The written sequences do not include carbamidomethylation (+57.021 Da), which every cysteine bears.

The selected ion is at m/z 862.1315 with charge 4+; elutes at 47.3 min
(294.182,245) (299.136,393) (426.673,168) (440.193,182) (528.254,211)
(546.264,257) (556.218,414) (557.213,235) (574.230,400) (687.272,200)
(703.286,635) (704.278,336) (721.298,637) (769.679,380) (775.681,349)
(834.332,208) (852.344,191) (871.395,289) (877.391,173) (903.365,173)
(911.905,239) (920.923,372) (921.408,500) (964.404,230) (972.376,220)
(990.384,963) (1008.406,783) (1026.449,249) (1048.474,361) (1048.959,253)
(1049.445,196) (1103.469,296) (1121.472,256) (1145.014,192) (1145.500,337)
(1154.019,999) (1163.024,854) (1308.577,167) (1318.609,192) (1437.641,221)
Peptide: CGENLFMS(-h2o)SIPNSWSDAIQNWHDEVHDFK
Certainty: outside chance, 15%
Other contenders: CGENLFMSS(-h2o)IPNSWSDAIQNWHDEVHDFK, outside chance, 15%
Same sequence; the site is what is uncertain.
Neutral mass: 3444.497 Da
Ion assignments for the leading candidate:
y2	294.182
int(PNS)	299.136
y4-H2O	528.254
y4	546.264
b5-H2O	556.218
b5-NH3	557.213
b5	574.230
int(PNSWSD)	687.272
b6-H2O	703.286
b6-NH3	704.278
b6	721.298
y19+++	775.681
b7-H2O	834.332
b7	852.344
y7-H2O	871.395
y14++	877.391
b8-H2O	903.365
y15-H2O++	911.905
y15++	920.923
b9-H2O	990.384
b9	1008.406
y8	1026.449
y17-H2O++	1048.474
y17-NH3++	1048.959
b10-H2O	1103.469
b10	1121.472
y19-H2O++	1154.019
y19++	1163.024
y10-H2O	1308.577
y11-NH3	1437.641

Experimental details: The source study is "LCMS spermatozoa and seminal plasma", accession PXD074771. The sample under study is from Equus caballus. Recorded for this sample: material: seminal plasma. Protein cleavage by trypsin. Precursors were fragmented using HCD; instrument: Q Exactive HF.